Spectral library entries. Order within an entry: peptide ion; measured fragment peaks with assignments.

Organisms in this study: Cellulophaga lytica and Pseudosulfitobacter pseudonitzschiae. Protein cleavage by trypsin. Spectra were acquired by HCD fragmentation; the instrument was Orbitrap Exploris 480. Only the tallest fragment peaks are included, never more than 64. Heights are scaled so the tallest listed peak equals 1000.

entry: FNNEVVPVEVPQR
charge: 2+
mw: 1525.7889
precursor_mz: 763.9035
peak_mz: [102.618,120.081,129.102,175.119,217.097,229.093,244.093,245.093,262.119,325.151,341.109,343.161,358.136,359.135,376.163,383.204,386.130,400.230,412.181,412.734,423.149,425.234,440.178,442.234,443.159,457.204,460.183,471.150,477.209,488.178,499.299,505.204,539.247,542.225,556.271,559.251,569.234,570.220,576.279,587.246,604.273,628.342,641.290,658.319,669.289,675.346,686.315,703.343,727.410,807.437,824.463,923.532,1022.600,1151.642,1265.685,1390.701]
RelativeIntensity: [13,75,18,18,13,19,53,19,76,13,11,80,42,26,49,30,10,116,16,17,10,12,32,14,13,42,17,18,26,49,80,113,14,34,16,53,16,41,29,58,88,31,15,34,19,11,32,27,16,13,1000,370,181,50,50,20]
annotation: [null,"imm. F",null,"y1",null,"int NN","int NE","b2-NH3","b2","int NEV-H2O",null,"int NEV","int NNE","b3-NH3","b3","y3-NH3",null,"y3",null,"y7^2",null,null,null,null,null,"int NNEV",null,null,"a4","b4-NH3","y4","b4",null,null,null,null,null,null,"a5","b5-NH3","b5","y5",null,null,null,"a6","b6-NH3","b6","y6","y7-NH3","y7","y8","y9","y10","y11",null]
Probability correct: 0.99

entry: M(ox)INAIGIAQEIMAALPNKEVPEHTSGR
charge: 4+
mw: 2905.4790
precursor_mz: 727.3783
peak_mz: [102.055,104.053,120.081,129.102,136.077,143.118,169.134,186.089,187.108,197.129,200.104,233.132,235.144,261.126,299.173,326.174,329.145,333.188,375.170,376.185,392.193,441.202,446.205,529.269,542.364,547.319,557.278,559.294,568.309,573.254,580.291,608.325,675.846,676.364,694.390,713.892,732.385,750.351,757.410,767.906,775.434,783.373,798.945,803.422,821.440,833.407,856.475,868.937,881.424,888.444,890.469,925.493,964.450,990.010,990.487,1019.519,1054.026,1089.565,1090.548,1118.587,1174.607,1215.626,1216.631,1350.682]
RelativeIntensity: [212,483,575,332,320,173,665,179,188,488,260,841,278,245,176,240,184,241,294,169,241,302,696,184,253,187,206,253,202,247,183,1000,853,863,176,232,395,177,257,277,243,871,395,579,305,545,174,748,170,180,516,597,743,610,215,961,266,634,192,301,619,366,387,438]
annotation: ["imm. E","imm. M",null,null,null,null,null,"int NA",null,"b2-CH4SO","int AQ","a2",null,"b2","int INA","int EVP","int AQE",null,"b3",null,"y7^2",null,"b4",null,null,null,"y5","b5","int PNKEV",null,null,null,"y12^2",null,null,null,"y13^2",null,null,"y14^2",null,"y7",null,"y15^2",null,null,null,"y16^2",null,null,null,"y17^2",null,"y18^2",null,null,"y19^2","y20^2",null,null,"y22^2",null,null,"y12"]
Probability correct: 0.99

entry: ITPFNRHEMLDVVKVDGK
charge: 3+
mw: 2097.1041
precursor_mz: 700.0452
peak_mz: [104.726,104.781,120.081,129.102,142.123,152.107,173.128,187.144,204.134,215.139,217.133,319.161,377.194,391.191,418.230,456.711,498.256,513.254,546.324,563.776,570.767,610.297,620.303,621.298,622.662,622.995,628.665,645.394,652.334,656.349,662.349,669.835,670.829,677.829,678.348,694.040,697.329,733.881,744.463,774.411,781.375,783.417,820.434,823.419,840.932,859.489,869.438,878.446,891.452,893.968,907.467,912.419,933.492,933.985,942.494,947.995,958.437,972.573,993.016,1070.529,1103.617,1140.525,1239.593,1338.663]
RelativeIntensity: [31,36,83,131,127,34,29,456,242,289,33,101,31,143,112,150,46,75,121,49,227,51,155,65,102,141,857,110,41,53,183,72,31,55,85,45,72,61,107,37,58,87,76,30,248,148,46,62,38,107,28,29,90,124,1000,49,32,82,78,29,53,90,39,56]
annotation: [null,null,"imm. F","y1-H2O",null,null,null,"a2","y2","b2",null,"y3",null,null,"y4",null,"b8^2",null,"y5","b9^2",null,null,null,null,null,null,"y16^3","y6","int PFNRH",null,"y17^3",null,null,"b11^2",null,"parent-H2O^3",null,null,"y7",null,"int PFNRHE",null,"y14^2",null,null,"y8",null,null,null,"y15^2",null,null,"y16-H2O^2","y16-NH3^2","y16^2","b16^2",null,"y9","y17^2",null,"y10",null,null,null]
Probability correct: 0.99

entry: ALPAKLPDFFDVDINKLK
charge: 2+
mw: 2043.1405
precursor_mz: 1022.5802
peak_mz: [129.102,157.134,169.097,195.088,258.145,282.183,294.156,297.192,341.220,353.219,356.190,376.220,392.266,410.277,422.214,425.215,426.199,469.275,481.314,489.305,502.335,521.272,538.298,539.283,551.258,556.310,566.403,576.387,594.398,615.420,633.372,651.382,730.442,780.439,802.431,829.518,846.475,857.468,881.515,915.516,930.518,994.567,1005.512,1014.035,1014.520,1043.573,1051.482,1100.596,1164.679,1229.640,1238.681,1278.718,1304.652,1376.706,1407.767,1412.680,1433.746,1450.760,1489.792,1494.793,1563.844,1623.837,1751.900,1850.943]
RelativeIntensity: [203,60,85,252,55,58,165,553,71,71,81,72,84,356,59,80,76,52,108,55,58,61,195,113,81,145,67,122,578,92,207,62,54,96,752,87,80,54,95,124,629,157,73,96,96,55,73,304,96,209,95,88,79,568,63,57,54,1000,217,123,210,77,120,55]
annotation: ["y1-H2O","a2",null,null,null,"b3",null,"int PAK",null,"b4",null,null,null,"int LPAK",null,null,null,null,"b5",null,"y4",null,null,null,null,null,"a6","b6-H2O","b6","y5",null,null,"y6",null,null,"y7","y14^2",null,null,null,"y16^2",null,null,null,null,null,null,null,null,null,"y10",null,null,null,null,null,null,"y12",null,null,"y13",null,null,null]
Probability correct: 0.99

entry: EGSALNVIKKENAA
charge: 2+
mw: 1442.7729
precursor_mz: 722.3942
peak_mz: [129.102,147.113,186.088,216.098,256.093,274.103,281.125,299.135,300.155,309.119,310.176,317.145,327.130,345.140,412.220,413.244,423.261,430.229,440.215,458.224,463.220,493.785,532.273,536.345,548.307,550.330,554.257,555.238,565.302,571.321,576.311,585.844,603.309,629.362,633.843,642.353,643.341,653.325,654.314,657.872,660.367,663.873,669.358,671.337,677.869,684.405,686.875,702.380,704.407,704.878,705.393,712.440,713.389,714.377,773.452,783.469,815.463,872.521,880.491,897.517,969.538,986.564,1099.649,1169.655]
RelativeIntensity: [297,119,100,104,187,213,97,191,647,115,617,92,497,264,129,415,268,247,249,145,136,128,406,410,96,205,117,135,98,161,206,175,101,165,102,185,116,277,174,203,582,143,108,191,186,174,104,122,133,162,178,151,1000,144,724,116,203,368,92,207,200,743,263,116]
annotation: [null,null,"int NA","int GSA","b3-H2O","b3",null,null,null,null,null,"a4","b4-H2O","b4",null,null,null,"a5","b5-H2O","b5",null,"y9^2","y5",null,null,"y10^2","b6-H2O","b6-NH3",null,null,null,"y11^2",null,"y12^2","b12-NH3^2","b12^2","y6-NH3","b7-H2O","b7-NH3","y13^2","y6",null,"b13-NH3^2","b7","b13^2",null,null,null,null,null,null,null,"parent-H2O^2",null,"y7",null,null,"y8",null,null,"y9-NH3","y9","y10","b11"]
Probability correct: 0.99

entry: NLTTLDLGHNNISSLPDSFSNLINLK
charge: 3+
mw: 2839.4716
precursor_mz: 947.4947
peak_mz: [129.102,147.113,183.113,185.092,200.139,213.087,228.134,260.197,300.120,329.182,374.240,412.221,487.326,573.252,588.295,597.300,600.408,615.329,615.830,624.336,631.336,639.843,645.330,653.840,680.874,688.353,714.347,718.386,722.864,732.369,761.344,764.370,801.484,833.405,874.431,938.500,939.002,941.466,965.483,966.468,1004.025,1004.523,1035.583,1060.588,1061.068,1079.546,1101.559,1134.594,1149.567,1150.611,1192.114,1193.591,1217.599,1230.638,1235.610,1247.664,1306.673,1307.682,1447.781,1462.723,1480.740,1534.816,1575.814,1593.827]
RelativeIntensity: [61,38,39,40,393,75,256,43,65,81,152,80,91,41,61,183,41,40,49,382,53,109,47,123,41,63,43,45,92,41,81,50,138,43,44,163,256,43,38,89,83,173,161,43,107,71,49,123,43,123,113,162,45,71,38,1000,57,113,45,84,41,53,58,65]
annotation: ["y1-H2O","y1",null,"int PD-CO","a2","int PD","b2","y2","int PDS","b3","y3","b4-H2O","y4",null,"b11-H2O^2","b11^2","y5","y11-H2O^2","y11-H2O^2+i","y11^2",null,null,"b12-NH3^2","b12^2","y12^2","b13-H2O^2",null,null,null,null,null,null,"y7",null,null,"y17^2","y17^2+i",null,null,null,null,null,"y9",null,null,"b10",null,null,null,"y10",null,"b11",null,"y11-NH3",null,"y11","b12",null,"y13","b14-H2O","b14","y14","b15-H2O","b15"]
Probability correct: 0.90